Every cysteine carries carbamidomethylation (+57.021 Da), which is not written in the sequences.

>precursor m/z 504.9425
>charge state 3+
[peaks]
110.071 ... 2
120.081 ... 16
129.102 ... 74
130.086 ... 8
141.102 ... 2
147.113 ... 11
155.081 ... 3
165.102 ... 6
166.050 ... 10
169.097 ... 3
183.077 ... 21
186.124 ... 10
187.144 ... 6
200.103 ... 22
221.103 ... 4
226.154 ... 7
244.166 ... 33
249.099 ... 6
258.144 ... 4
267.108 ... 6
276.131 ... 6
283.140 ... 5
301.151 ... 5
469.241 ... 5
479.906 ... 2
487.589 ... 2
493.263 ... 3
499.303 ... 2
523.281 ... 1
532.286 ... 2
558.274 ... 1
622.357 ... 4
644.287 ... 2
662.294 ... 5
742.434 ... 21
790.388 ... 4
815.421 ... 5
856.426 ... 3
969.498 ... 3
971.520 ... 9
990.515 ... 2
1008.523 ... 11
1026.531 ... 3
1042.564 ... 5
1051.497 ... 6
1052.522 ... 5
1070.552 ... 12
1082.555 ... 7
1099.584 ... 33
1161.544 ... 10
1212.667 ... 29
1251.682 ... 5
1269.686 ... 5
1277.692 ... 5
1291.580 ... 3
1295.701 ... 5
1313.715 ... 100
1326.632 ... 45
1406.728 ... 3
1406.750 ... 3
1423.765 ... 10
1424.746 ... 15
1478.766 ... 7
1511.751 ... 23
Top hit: AQTIQRPGQSTTPK (firm)
Elemental formula: C63H109N21O22 | Intensity explained: 58% | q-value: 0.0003
Peaks accounted for:
129.102	y1-H2O
130.086	y1-NH3
147.113	y1
155.081	int PG
183.077	b2-NH3
200.103	b2
226.154	y2-H2O
244.166	y2
258.144	y5-H2O++
283.140	b3-H2O
301.151	b3
815.421	y8
971.520	y9
1082.555	y10-NH3
1099.584	y10
1212.667	y11
1295.701	y12-H2O
1313.715	y12
1423.765	y13-H2O
1424.746	y13-NH3

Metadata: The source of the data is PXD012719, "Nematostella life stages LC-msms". Source species: Nematostella vectensis. The protease here was trypsin. Instrument | Q Exactive. These are deconvoluted peaks, so an ion of higher charge, the precursor included, can appear at its 1+ m/z.